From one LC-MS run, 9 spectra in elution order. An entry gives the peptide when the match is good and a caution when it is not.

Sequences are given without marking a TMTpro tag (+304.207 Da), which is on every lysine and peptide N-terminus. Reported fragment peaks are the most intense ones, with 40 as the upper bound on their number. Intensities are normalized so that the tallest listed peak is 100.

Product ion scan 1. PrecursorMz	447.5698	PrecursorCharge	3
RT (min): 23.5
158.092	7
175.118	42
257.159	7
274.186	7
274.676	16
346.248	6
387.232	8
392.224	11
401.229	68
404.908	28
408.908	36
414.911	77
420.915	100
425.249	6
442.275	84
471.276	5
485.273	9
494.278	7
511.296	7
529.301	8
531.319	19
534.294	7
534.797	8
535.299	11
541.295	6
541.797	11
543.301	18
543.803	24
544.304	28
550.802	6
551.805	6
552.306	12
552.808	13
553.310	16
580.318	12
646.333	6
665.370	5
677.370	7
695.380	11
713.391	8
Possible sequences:
  SRPSS[+79.9663]PAVR (fairly confident, 85%)
  SRPS[+79.9663]SPAVR (doubtful, 15%)
Intensity explained: 46%; Neutral mass: 1339.688 Da; Residues the ladder does not order: S1-R2, P3-S5, P6-A7
Fragment assignments (best match): y4 442.275; precursor-H3PO4+++ 414.911; b5-H3PO4++ 401.229; y1 175.118; b2-NH3 531.319; b2++ 274.676; y7-H3PO4 695.380; b7-H3PO4++ 485.273; y5-H3PO4 511.296; y2-NH3 257.159; y2 274.186; y1-NH3 158.092; y4-NH3 425.249

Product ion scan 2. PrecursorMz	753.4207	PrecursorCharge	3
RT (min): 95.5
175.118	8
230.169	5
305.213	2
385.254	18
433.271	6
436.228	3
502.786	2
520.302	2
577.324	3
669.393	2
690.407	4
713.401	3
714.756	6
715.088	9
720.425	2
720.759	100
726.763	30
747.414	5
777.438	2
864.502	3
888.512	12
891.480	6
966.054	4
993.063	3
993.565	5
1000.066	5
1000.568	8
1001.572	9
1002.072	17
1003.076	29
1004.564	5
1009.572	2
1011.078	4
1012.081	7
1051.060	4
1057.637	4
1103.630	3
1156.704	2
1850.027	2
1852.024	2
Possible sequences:
  QSGLSNLVNGKS[+79.9663]PIR (confident, 98%)
Intensity explained: 53%; Neutral mass: 2257.240 Da; Residues the ladder does not order: N9-S12, P13-I14
Fragment assignments: precursor-H3PO4+++ 720.759; y3 385.254; b12-H3PO4++ 888.512; y1 175.118; b1 433.271; b6 891.480; precursor-H2O+++ 747.414; b7 1004.564; b4 690.407; y7-H3PO4 1057.637; y14-H3PO4++ 864.502; b8 1103.630; b3 577.324; b5 777.438; tag ion 305.213; y8-H3PO4 1156.704; b2 520.302

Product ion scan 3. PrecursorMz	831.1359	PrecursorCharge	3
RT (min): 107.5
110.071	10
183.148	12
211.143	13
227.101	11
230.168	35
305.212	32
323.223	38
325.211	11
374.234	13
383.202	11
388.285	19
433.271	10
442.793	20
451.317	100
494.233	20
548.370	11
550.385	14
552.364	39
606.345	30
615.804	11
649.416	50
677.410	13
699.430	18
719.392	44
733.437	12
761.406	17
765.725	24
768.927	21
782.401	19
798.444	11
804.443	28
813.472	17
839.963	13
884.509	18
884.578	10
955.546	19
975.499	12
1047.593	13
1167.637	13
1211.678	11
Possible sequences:
  KFS[-18.0106]EEPEVAANFTK (leaning, 80%)
  KFSE[-18.0106]EPEVAANFTK (doubtful, 5%)
  KFSEE[-18.0106]PEVAANFTK (doubtful, 5%)
Neutral mass: 2490.386 Da
Fragment assignments (best match): y1 451.317; b7++ 719.392; y2 552.364; tag ion 305.212; b5++ 606.345; b9++ 804.443; b8++ 768.927; b2++ 442.793; y6 955.546; y5 884.509; y3 699.430; y4 813.472; b10++ 839.963; int. EP 227.101; b5 1211.678; b2 884.578

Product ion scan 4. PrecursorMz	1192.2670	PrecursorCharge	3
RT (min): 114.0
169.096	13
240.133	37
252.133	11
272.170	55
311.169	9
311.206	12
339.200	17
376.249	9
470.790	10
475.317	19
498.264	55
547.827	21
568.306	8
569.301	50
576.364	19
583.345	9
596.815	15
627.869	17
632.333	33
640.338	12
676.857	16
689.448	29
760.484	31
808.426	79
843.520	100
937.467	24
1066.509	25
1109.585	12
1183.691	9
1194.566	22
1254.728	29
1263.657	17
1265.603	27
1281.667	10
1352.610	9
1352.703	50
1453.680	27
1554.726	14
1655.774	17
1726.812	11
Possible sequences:
  AVTIAT[+79.9663]PATAAPAAVSAATTTSAQEEPAAAPEPR (confident, 99%)
Intensity explained: 84%; Neutral mass: 3573.779 Da; Residues the ladder does not order: T6-A8, T9-A10, P12-A17, T21-S22, P27-A28, P31-E32, P33-R34
Fragment assignments: b6-H3PO4 843.520; y8 808.426; y4 498.264; y2 272.170; b11 1352.703; y5 569.301; int. AAP 240.133; b5 760.484; b4 689.448; b11-H3PO4 1254.728; y12 1265.603; y14 1453.680; y10 1066.509; y9 937.467; y11 1194.566; b2 475.317; b3 576.364; b10-H2O 1263.657; int. PAAV 339.200; y16 1655.774; y15 1554.726; int. PA 169.096; y6 640.338; b8 1109.585; y17 1726.812; b10 1281.667; b1 376.249; int. AAPA 311.169; b10-H3PO4 1183.691

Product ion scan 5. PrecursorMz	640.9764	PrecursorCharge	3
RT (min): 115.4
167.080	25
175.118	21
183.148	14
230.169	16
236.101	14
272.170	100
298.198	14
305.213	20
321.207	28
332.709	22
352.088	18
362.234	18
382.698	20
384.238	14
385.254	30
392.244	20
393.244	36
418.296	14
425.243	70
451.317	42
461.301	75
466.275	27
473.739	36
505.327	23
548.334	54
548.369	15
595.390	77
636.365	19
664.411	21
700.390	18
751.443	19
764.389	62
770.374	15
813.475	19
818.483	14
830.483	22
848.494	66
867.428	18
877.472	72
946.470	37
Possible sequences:
  GVSM[+15.9949]S[+79.9663]LPSS[+79.9663]PLLPR (fairly confident, 95%)
Intensity explained: 60%; Neutral mass: 1919.907 Da; Residues the ladder does not order: M4-L6, P7-S9, P10-L11
Fragment assignments: y2 272.170; y5 595.390; b2 461.301; b6-H3PO4 877.472; y8-H3PO4 848.494; b5-H3PO4 764.389; b3 548.334; y8 946.470; y8++ 473.739; y3 385.254; y6-H3PO4++ 332.709; y1 175.118; y6-H3PO4 664.411; tag ion 305.213; y7-H3PO4 751.443; b1 362.234; int. PSS[+79.9663] 352.088; y5++ 298.198

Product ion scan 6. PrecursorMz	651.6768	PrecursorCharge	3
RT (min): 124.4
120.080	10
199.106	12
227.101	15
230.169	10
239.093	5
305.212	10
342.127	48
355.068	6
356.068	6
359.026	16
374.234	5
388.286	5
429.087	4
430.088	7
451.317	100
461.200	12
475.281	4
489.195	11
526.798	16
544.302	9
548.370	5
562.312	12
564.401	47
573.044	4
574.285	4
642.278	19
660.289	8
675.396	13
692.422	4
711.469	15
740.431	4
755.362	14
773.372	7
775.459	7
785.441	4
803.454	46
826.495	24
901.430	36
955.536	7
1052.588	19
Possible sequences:
  S[+79.9663]TSLQPEDFIK (fairly confident, 90%)
  ST[+79.9663]SLQPEDFIK (doubtful, 5%)
Intensity explained: 81%; Neutral mass: 1952.009 Da; Residues the ladder does not order: S1-S3
Fragment assignments (best match): y1 451.317; int. PED 342.127; y2 564.401; b5-H3PO4 803.454; b5 901.430; y4 826.495; y6 1052.588; b3-H2O 642.278; y6++ 526.798; y3 711.469; int. PE 227.101; b4-H2O 755.362; b4-H3PO4 675.396; int. PE-CO 199.106; b3-H3PO4 562.312; int. PEDF 489.195; tag ion 305.212; imm F 120.080; b3 660.289; b4 773.372; y5 955.536; b2-H3PO4 475.281

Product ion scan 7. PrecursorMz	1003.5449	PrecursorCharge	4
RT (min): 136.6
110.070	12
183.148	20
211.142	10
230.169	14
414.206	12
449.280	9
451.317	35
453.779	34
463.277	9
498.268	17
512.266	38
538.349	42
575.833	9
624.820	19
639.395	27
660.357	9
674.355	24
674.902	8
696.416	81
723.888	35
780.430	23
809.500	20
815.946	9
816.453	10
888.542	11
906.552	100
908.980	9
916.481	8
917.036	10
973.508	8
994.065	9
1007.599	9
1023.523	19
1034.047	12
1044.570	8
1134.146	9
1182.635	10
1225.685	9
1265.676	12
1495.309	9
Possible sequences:
  RAS[+79.9663]AGPVPGAVVIAEGLHPSLPSPTGNSTPLGTSK (fairly confident, 90%)
Intensity explained: 86%; Neutral mass: 4010.150 Da; Residues the ladder does not order: R1-G5, P6-V7, P8-A10, E15-G16, L17-H18, P19-L21, P22-S28
Fragment assignments: y6 906.552; y4 696.416; y2 538.349; b7++ 512.266; b12++ 723.888; y1 451.317; y6++ 453.779; y3 639.395; b11++ 674.355; b13++ 780.430; int. LP-CO 183.148; y5 809.500; b7 1023.523; b10++ 624.820; b5++ 414.206; imm H 110.070; b18++ 1034.047; b23-H2O++ 1265.676; y6-H2O 888.542; int. LP 211.142; b21++ 1182.635; b14++ isotope 816.453; b10-H3PO4++ 575.833; b14++ 815.946; b7-H3PO4++ 463.277; y7 1007.599; b23-H3PO4++ 1225.685; b16++ 908.980; b12-H3PO4++ 674.902

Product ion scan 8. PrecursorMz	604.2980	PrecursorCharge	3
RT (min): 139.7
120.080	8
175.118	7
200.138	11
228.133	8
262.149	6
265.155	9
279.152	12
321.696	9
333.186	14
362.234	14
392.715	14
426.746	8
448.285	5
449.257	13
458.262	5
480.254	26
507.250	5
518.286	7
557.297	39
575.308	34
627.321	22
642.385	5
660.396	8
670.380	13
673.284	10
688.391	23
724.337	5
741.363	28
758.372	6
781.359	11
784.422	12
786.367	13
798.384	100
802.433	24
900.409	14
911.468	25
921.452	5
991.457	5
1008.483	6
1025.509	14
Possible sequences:
  GSS[+79.9663]GLNLGNFFASR (fairly confident, 85%)
  GS[+79.9663]SGLNLGNFFASR (doubtful, 15%)
Intensity explained: 72%; Neutral mass: 1809.872 Da; Residues the ladder does not order: S2-G4
Fragment assignments (best match): y7 798.384; b4-H3PO4 575.308; y6 741.363; y4 480.254; y8 911.468; b6-H3PO4 802.433; b5-H3PO4 688.391; y5 627.321; y3 333.186; y9 1025.509; b6 900.409; b1 362.234; b5 786.367; y7-NH3 781.359; int. LN-CO 200.138; b4 673.284; int. LN 228.133; imm F 120.080; y1 175.118; b3-H3PO4 518.286; a5 758.372; y2 262.149; y9-NH3 1008.483; y6-NH3 724.337

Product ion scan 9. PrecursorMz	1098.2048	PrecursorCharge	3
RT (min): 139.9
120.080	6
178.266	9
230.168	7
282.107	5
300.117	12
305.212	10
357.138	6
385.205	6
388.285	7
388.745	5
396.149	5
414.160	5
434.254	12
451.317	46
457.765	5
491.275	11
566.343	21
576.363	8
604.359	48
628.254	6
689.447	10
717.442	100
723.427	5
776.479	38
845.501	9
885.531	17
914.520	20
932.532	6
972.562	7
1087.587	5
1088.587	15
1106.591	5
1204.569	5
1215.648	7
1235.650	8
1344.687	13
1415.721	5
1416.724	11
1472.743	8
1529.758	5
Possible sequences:
  EGLLPASDQEAGGPSDIFSSSS[+79.9663]PLDK (fairly confident, 95%)
Intensity explained: 81%; Neutral mass: 3291.593 Da; Residues the ladder does not order: P5-A6, P14-F18, S19-S22, P23-L24
Fragment assignments: b4 717.442; b3 604.359; y1 451.317; y4 776.479; y2 566.343; b6 885.531; b10 1344.687; int. PSD 300.117; b1 434.254; b2 491.275; tag ion 305.212; a4 689.447; y5-H3PO4 845.501; b12 1472.743; a3 576.363; b9 1215.648; b7 972.562; int. GPSD 357.138; y6-H3PO4 932.532; imm F 120.080; int. PASDQE 628.254; b13 1529.758; y8-H3PO4 1106.591; y4++ 388.745; y8 1204.569; b11 1415.721; int. PSD-H2O 282.107; b8 1087.587

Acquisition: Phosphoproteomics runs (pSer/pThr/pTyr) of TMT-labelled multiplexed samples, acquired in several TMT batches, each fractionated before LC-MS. The sample: fraction: 7. The digesting enzyme was trypsin. Precursors were fragmented using HCD.